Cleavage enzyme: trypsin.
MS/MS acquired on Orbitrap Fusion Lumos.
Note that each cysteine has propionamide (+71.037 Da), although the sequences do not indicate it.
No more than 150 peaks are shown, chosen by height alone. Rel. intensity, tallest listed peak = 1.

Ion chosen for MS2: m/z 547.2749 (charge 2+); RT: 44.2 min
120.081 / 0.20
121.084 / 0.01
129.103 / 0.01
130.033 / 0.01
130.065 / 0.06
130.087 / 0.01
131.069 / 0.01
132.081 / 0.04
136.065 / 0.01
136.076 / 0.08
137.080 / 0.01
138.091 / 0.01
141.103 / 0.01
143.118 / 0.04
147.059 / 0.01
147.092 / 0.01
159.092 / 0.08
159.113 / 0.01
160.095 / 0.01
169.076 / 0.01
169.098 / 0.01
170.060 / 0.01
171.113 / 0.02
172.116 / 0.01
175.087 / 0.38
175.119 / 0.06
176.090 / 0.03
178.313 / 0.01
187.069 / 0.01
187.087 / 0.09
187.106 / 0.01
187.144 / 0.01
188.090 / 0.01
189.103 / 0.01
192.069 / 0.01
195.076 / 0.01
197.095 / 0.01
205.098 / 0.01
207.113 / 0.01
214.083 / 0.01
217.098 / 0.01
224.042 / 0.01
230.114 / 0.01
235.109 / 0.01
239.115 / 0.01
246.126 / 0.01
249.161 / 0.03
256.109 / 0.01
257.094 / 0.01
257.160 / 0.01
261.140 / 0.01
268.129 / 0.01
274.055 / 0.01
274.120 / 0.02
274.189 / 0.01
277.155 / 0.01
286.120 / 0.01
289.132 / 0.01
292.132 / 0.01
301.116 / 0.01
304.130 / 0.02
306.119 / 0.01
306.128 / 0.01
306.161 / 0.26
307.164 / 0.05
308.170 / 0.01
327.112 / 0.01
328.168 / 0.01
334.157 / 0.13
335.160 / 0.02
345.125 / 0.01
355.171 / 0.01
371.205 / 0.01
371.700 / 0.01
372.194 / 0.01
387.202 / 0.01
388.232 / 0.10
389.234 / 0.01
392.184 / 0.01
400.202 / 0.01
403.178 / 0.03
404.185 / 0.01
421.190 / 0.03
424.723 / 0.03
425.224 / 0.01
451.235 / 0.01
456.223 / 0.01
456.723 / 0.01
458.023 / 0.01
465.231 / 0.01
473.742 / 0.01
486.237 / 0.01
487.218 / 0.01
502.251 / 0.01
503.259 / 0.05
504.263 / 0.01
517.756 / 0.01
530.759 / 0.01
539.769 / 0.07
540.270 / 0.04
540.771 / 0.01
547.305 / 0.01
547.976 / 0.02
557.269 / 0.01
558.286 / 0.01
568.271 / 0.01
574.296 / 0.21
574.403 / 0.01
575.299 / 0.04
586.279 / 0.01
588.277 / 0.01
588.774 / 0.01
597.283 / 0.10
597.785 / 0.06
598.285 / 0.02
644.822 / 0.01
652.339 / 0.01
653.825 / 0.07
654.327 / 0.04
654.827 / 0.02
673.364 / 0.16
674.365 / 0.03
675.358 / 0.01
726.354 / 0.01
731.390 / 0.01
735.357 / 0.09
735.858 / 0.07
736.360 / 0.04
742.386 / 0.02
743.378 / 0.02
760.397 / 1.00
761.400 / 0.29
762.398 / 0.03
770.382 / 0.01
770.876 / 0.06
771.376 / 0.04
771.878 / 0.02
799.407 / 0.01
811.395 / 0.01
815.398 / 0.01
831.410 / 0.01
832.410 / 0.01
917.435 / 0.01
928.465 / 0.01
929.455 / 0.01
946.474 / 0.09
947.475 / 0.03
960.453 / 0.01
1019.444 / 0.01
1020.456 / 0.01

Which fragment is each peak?
imm. F at 120.08; imm. F 13C at 121.08; internal-VA-CO at 143.12; imm. W at 159.09; internal-SV-CO at 159.11; imm. W 13C at 160.10; internal-SV-H2O at 169.10; internal-VA at 171.11; internal-VA 13C at 172.12; y1 at 175.12; internal-SV at 187.11; internal-WS-CO at 246.13; internal-WS-H2O at 256.11; y2-NH3 at 257.16; internal-WS at 274.12; y2 at 274.19; internal-ADN at 301.12; a2 at 306.16; a2 13C at 307.16; a2 13C2 at 308.17; b2 at 334.16; b2 13C at 335.16; y3-NH3 at 371.21; y7-H2O 2+ at 371.70; y3 at 388.23; y3 13C at 389.23; b3-H2O at 403.18; b3-H2O 13C at 404.19; b3 at 421.19; y8-NH3 2+ at 465.23; y8 2+ at 473.74; y4-NH3 at 486.24; b4-H2O at 502.25; y4 at 503.26; y4 13C at 504.26; y5-NH3 at 557.27; y5 at 574.30; y5 13C at 575.30; y6 at 673.36; y6 13C at 674.37; y7-H2O at 742.39; y7-NH3 at 743.38; y7 at 760.40; y7 13C at 761.40; y7 13C2 at 762.40; y8-H2O at 928.47; y8-NH3 at 929.46; y8 at 946.47; y8 13C at 947.48

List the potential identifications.
FWSVADNVR
Confidence in the match: 99%

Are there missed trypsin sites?
No missed cleavages.

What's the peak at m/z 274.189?
The signal at m/z 274.189 corresponds to y2, namely the last 2 residues (VR), charge 1+.

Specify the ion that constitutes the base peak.
At m/z 760.397: y7, corresponding to the last 7 residues (SVADNVR), charge 1+.

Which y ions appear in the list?
y1, y2, y3, y4, y5, y6, y7 and y8.